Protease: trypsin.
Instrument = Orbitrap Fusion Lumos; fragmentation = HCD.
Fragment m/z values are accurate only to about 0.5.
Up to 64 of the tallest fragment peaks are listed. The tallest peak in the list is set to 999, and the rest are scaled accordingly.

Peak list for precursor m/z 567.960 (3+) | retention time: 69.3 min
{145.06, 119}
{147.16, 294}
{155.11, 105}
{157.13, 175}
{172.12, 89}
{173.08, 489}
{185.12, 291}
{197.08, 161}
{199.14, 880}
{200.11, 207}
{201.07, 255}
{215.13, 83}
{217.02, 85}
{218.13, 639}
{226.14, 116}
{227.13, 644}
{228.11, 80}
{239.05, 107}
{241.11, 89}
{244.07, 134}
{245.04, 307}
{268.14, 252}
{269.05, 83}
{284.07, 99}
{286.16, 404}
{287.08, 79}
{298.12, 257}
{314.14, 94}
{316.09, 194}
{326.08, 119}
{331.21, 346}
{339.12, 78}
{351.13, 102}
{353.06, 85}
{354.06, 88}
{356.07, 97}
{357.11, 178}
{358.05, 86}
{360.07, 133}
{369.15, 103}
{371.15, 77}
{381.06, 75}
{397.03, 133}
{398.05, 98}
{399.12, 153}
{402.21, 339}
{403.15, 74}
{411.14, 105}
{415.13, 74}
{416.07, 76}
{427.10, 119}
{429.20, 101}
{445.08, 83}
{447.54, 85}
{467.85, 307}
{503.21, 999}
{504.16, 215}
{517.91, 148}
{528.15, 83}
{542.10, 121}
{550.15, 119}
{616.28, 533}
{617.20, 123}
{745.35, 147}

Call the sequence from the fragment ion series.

Precursor at m/z 567.960 and 3+, hence neutral mass 1700.858 Da.

In the y series, reading runs from the C-terminus and begins at water plus a proton (19.018):
y1 147.16: +128.14 = K/Q
y2 218.13: +70.97 = A
y3 331.21: +113.08 = L/I
y4 402.21: +71.00 = A
y5 503.21: +101.00 = T
y6 616.28: +113.07 = L/I
y7 745.35: +129.07 = E
The last y ion falls 956.52 short of MH+, which corresponds to an unresolved gap

Take a proton (1.007) as the start and read the b series from the N-terminus:
b2 227.13: +226.12 = maybe E + P, or L/I + L/I; order not shown
b3 298.12: +70.99 = A
b4 427.10: +128.98 = E

From b 427.10, y 745.35 and the neutral mass: 530.42 = an unresolved gap

Putting the steps together: (226.12 Da)AE(530.42 Da)ELTALA(K/Q). This is not a full sequence. L stands for leucine or isoleucine, which have the same mass.

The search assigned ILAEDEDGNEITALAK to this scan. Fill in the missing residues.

226.12: IL, 226.168 by calculation
530.42: DEDGN, 530.161 by calculation
Its calculated mass is 1700.847 Da, and the precursor gives 1700.858.

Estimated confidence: almost certain
Fragment ions:
- y1, 147.16
- a2, 199.14
- y2-NH3, 201.07
- y2, 218.13
- b2, 227.13
- b3, 298.12
- y3-NH3, 314.14
- y3, 331.21
- y4, 402.21
- y4 iso1, 403.15
- b4, 427.10
- y5, 503.21
- y5 iso1, 504.16
- y6, 616.28
- y6 iso1, 617.20
- y7, 745.35